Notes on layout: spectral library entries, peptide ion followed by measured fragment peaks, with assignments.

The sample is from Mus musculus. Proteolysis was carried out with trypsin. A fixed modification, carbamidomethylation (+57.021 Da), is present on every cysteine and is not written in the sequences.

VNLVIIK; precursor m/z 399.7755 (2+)
(101.071,0.07) / (110.072,0.29) / (120.081,1.00) / (127.087,0.09)
(129.102,0.60) y1-18 / (130.086,0.39) y1-17 / (131.118,0.13) / (136.076,0.14)
(141.102,0.10) / (143.118,0.13) / (147.113,0.79) y1 / (155.117,0.14)
(169.097,0.33) / (175.119,0.34) / (183.113,0.23) / (185.165,0.14)
(186.124,0.19) a2 / (187.107,0.08) / (197.092,0.30) b2-17 / (199.180,0.23)
(200.139,0.61) / (204.134,0.14) / (207.113,0.10) / (213.160,0.45)
(214.118,0.70) b2 / (217.097,0.10) / (225.123,0.06) / (227.175,0.10)
(228.134,0.36) / (235.107,0.13) / (242.150,0.16) / (242.186,0.09) y2-18
(260.197,0.72) y2 / (263.102,0.09) / (276.167,0.08) / (282.181,0.25)
(285.134,0.08) / (299.208,0.10) a3 / (303.213,0.07) / (307.165,0.08)
(310.175,0.15) b3-17 / (317.218,0.07) / (326.243,0.38) LVI internal / (327.203,0.85) b3
(333.216,0.06) / (373.280,0.64) y3 / (381.249,0.31) / (382.151,0.19)
(389.256,0.08) / (404.261,0.16) / (421.248,0.21) / (421.739,0.31)
(423.260,0.15) / (440.286,0.32) NLVI internal / (441.278,0.08) / (472.349,0.38) y4
(517.346,0.20) / (536.319,0.33) / (585.433,0.56) y5 / (632.372,0.30)
(651.346,0.23) / (682.449,0.32) y6-17 / (699.476,0.79) y6 / (731.440,0.39)
Probability: 99%

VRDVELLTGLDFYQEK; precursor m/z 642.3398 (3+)
(101.071,0.04) imm Q / (102.055,0.05) imm E / (110.072,0.06) / (120.081,0.25) b2-17(2+)
(129.102,0.14) y1-18 / (130.086,0.06) y1-17 / (136.076,0.19) imm Y / (143.118,0.14) GL-28 internal
(147.113,0.10) y1 / (159.076,0.07) TG internal / (159.091,0.04) / (171.112,0.07) GL internal
(175.119,0.08) / (187.143,0.04) LT-28 internal / (197.128,0.07) LT-18 internal / (199.180,0.04)
(200.139,0.04) / (215.139,0.07) LT internal / (226.153,0.04) / (228.133,0.05)
(229.119,0.04) VE internal / (235.107,0.05) DF-28 internal / (244.165,0.09) / (254.150,0.04)
(258.108,0.06) QE internal / (258.144,0.10) y2-18 / (263.102,0.06) DF internal / (276.157,0.09) y2
(286.140,0.06) GLD internal / (292.129,0.07) YQ internal / (301.187,0.21) / (356.703,0.05) b6(2+)
(386.202,0.10) y3-18 / (387.187,0.23) y3-17 / (404.215,0.12) y3 / (426.165,0.04) DFY internal
(430.231,0.10) / (454.763,0.05) b8-18(2+) / (463.769,0.06) b8(2+) / (469.278,0.11)
(470.273,0.05) b4 / (483.274,0.10) b9-18(2+) / (567.277,0.24) y4 / (571.319,0.05) a5
(597.330,0.06) b11-18(2+) / (599.314,0.65) b5 / (636.335,0.05) precursor-18(3+) / (684.403,0.17) a6
(712.398,1.00) b6 / (714.344,0.32) y5 / (797.487,0.22) a7 / (810.366,0.04)
(813.444,0.04) / (825.483,0.40) b7 / (829.372,0.51) y6 / (898.528,0.04)
(908.505,0.04) / (926.529,0.05) b8 / (942.465,0.13) y7 / (955.556,0.04) a9
(983.554,0.26) b9 / (999.476,0.35) y8 / (1100.522,0.23) y9 / (1211.663,0.05) b11
Probability: 99%

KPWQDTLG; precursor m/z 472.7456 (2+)
(101.071,0.69) imm Q / (102.055,0.13) / (110.072,0.46) / (120.081,0.51)
(129.066,0.17) / (129.102,1.00) / (130.086,0.29) / (131.118,0.10)
(133.042,0.11) / (136.076,0.55) / (147.113,0.50) / (157.133,0.10)
(159.091,0.12) imm W / (175.119,0.47) / (183.150,0.22) / (186.124,0.13)
(189.123,0.24) y2 / (195.112,0.12) / (197.128,0.20) / (201.122,0.14)
(212.139,0.14) / (215.139,0.11) / (225.123,0.10) / (226.154,0.23) b2
(228.134,0.10) / (228.170,0.10) / (235.082,0.18) / (242.150,0.28)
(246.181,0.32) / (252.109,0.21) / (288.169,0.14) / (288.202,0.23)
(339.201,0.10) / (353.183,0.18) / (354.166,0.10) / (356.175,0.10)
(356.228,0.09) / (357.212,0.22) / (371.192,0.24) / (375.242,0.11)
(378.688,0.11) b6(2+) / (428.253,0.19) / (445.277,0.22) / (482.227,0.10)
(487.323,0.19) / (539.284,0.16) / (540.291,0.23) b4 / (556.316,0.23)
(557.311,0.29) / (573.288,0.33) / (601.362,0.12) / (610.261,0.12)
(616.367,0.25) / (617.369,0.27) / (629.359,0.19) / (655.319,0.19) b5
(672.356,0.13) / (698.417,0.14) / (727.402,0.14) / (728.400,0.26)
(738.357,0.49) b6-18 / (739.350,0.16) / (745.426,0.11) / (756.368,0.72) b6
Probability: 95%

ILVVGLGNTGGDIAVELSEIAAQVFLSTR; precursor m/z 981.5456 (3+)
(102.055,0.15) imm E / (120.081,0.35) imm F / (129.102,0.16) / (136.075,0.36)
(147.112,0.11) / (159.092,0.11) / (171.113,0.13) GL internal / (175.118,0.25) y1
(197.128,0.12) / (199.180,0.20) a2 / (201.086,0.17) / (215.140,0.11) EL-28 internal
(217.082,0.13) SE internal / (227.175,0.50) b2 / (228.134,0.15) QV internal / (229.117,0.23) DI internal
(242.150,0.11) / (243.135,0.11) EL internal / (276.166,0.18) y2 / (284.196,0.11) IAV internal
(302.174,0.15) / (312.154,0.22) ELS-18 internal / (312.227,0.12) LVV internal / (314.171,0.13) EIA internal
(326.244,0.42) b3 / (330.166,0.15) ELS internal / (363.199,0.77) y3 / (383.265,0.12)
(425.311,0.12) b4 / (476.283,0.31) y4 / (482.332,0.18) b5 / (595.415,0.28) b6
(605.843,0.11) / (623.354,0.55) y5 / (640.861,0.20) / (641.362,0.24)
(690.400,0.16) / (690.899,0.18) / (722.419,0.37) y6 / (741.421,0.12)
(754.914,0.14) / (755.413,0.15) / (850.482,0.40) y7 / (856.446,0.14)
(884.440,0.11) / (921.516,0.83) y8 / (949.070,0.18) / (992.553,1.00) y9
(994.567,0.19) / (1033.524,0.11) / (1096.598,0.23) b12 / (1105.633,0.41) y10
(1184.594,0.12) / (1210.670,0.14) / (1234.671,0.25) y11 / (1235.670,0.25) y11 13C
(1280.713,0.22) b14 / (1281.712,0.27) b14 13C / (1321.710,0.25) y12 / (1322.707,0.26) y12 13C
(1379.772,0.13) b15 / (1434.805,0.12) y13 / (1435.782,0.15) / (1564.831,0.16)
Probability: 99%

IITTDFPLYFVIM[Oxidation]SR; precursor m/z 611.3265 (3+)
(102.055,0.05) / (103.055,0.05) / (104.108,0.04) / (110.072,0.07)
(119.049,0.05) / (120.081,0.95) imm F / (129.102,0.13) / (130.087,0.05)
(136.076,1.00) imm Y / (175.120,0.12) y1 / (182.080,0.04) / (183.149,0.15) PL-28 internal
(185.092,0.05) / (185.164,0.05) / (199.180,0.54) a2 / (201.123,0.05)
(211.144,0.13) PL internal / (215.138,0.06) IT internal / (217.136,0.04) / (219.149,0.12) FV-28 internal
(227.175,0.27) b2 / (232.140,0.05) / (235.107,0.11) DF-28 internal / (247.143,0.06) FV internal
(262.151,0.09) y2 / (263.104,0.10) DF internal / (283.144,0.13) YF-28 internal / (300.119,0.14) TTD-18 internal
(302.119,0.08) / (311.138,0.08) YF internal / (318.129,0.15) TTD internal / (345.186,0.06) y3-64
(374.203,0.05) / (409.187,0.14) y3 / (447.187,0.04) / (458.270,0.30) y4-64
(465.197,0.07) TTDF internal / (522.269,0.49) y4 / (526.289,0.04) b5-18 / (544.298,0.07) b5
(545.336,0.06) / (550.279,0.05) / (557.340,0.29) y5-64 / (560.269,0.06)
(578.284,0.11) / (621.338,0.40) y5 / (632.373,0.16) / (657.331,0.05)
(673.354,0.09) b6-18 / (675.336,0.04) / (691.367,0.14) b6 / (704.409,0.40) y6-64
(745.456,0.11) / (768.407,0.43) y6 / (788.424,0.07) b7 / (858.540,0.11)
(867.472,0.23) y7-64 / (883.489,0.05) b8-18 / (901.500,0.04) b8 / (902.498,0.05) b8 13C
(931.466,0.23) y7 / (980.552,0.08) y8-64 / (1077.609,0.19) y9-64 / (1141.613,0.13) y9
Probability: 99%